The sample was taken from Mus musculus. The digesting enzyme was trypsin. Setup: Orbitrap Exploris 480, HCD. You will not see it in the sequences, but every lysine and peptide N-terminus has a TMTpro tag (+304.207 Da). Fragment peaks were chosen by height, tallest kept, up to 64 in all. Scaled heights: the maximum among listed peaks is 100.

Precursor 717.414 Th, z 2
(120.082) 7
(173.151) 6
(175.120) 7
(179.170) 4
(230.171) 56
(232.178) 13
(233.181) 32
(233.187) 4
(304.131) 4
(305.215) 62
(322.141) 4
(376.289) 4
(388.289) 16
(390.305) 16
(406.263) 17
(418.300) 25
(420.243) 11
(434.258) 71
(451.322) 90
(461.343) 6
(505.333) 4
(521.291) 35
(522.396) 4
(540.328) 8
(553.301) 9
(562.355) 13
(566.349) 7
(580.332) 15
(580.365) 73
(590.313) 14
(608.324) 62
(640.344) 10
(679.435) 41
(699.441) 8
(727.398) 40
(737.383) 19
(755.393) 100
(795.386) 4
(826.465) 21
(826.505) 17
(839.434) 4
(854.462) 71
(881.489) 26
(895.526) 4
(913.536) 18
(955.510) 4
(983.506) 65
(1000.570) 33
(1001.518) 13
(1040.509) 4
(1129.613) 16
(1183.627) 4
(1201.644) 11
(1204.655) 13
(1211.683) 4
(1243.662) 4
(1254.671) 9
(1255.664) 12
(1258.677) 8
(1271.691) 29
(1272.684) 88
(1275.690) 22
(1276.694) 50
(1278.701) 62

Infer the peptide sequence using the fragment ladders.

The precursor, m/z 717.414 with charge state 2+, has neutral mass 1432.813 Da.

Stepping through the y ions from the C-terminus, beginning from water plus a proton (19.018):
y1 451.322: +432.304 = K(+304.21)
y2 580.365: +129.043 = E
y3 679.435: +99.070 = V
y4 826.505: +147.070 = F
y5 913.536: +87.031 = S
y6 1000.570: +87.034 = S
End of the y ladder to MH+: 433.25 = E with the terminal +304.21

Reading from the N-terminal end, the b series starts at a proton (1.007):
b1 434.258: +433.251 = E with the terminal +304.21
b2 521.291: +87.033 = S
b3 608.324: +87.033 = S
b4 755.393: +147.069 = F
b5 854.462: +99.069 = V
b6 983.506: +129.044 = E
Last b -> MH+ - H2O (whole peptide): 432.30 = K(+304.21)

Result: ESSFVEK, 1432.806 Da (calculated).

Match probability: 99%
Fragment annotation:
imm(F): 120.082
internal SSF-H2O: 304.131
tag ion: 305.215
internal SSF: 322.141
a1+: 406.263
b1+: 434.258
y1+: 451.322
b2+: 521.291
y2-H2O+: 562.355
a3+: 580.332
y2+: 580.365
b3-H2O+: 590.313
b3+: 608.324
y3+: 679.435
a4+: 727.398
b4-H2O+: 737.383
b4+: 755.393
a5+: 826.465
y4+: 826.505
b5+: 854.462
y5-H2O+: 895.526
y5+: 913.536
a6+: 955.510
b6+: 983.506
y6+: 1000.570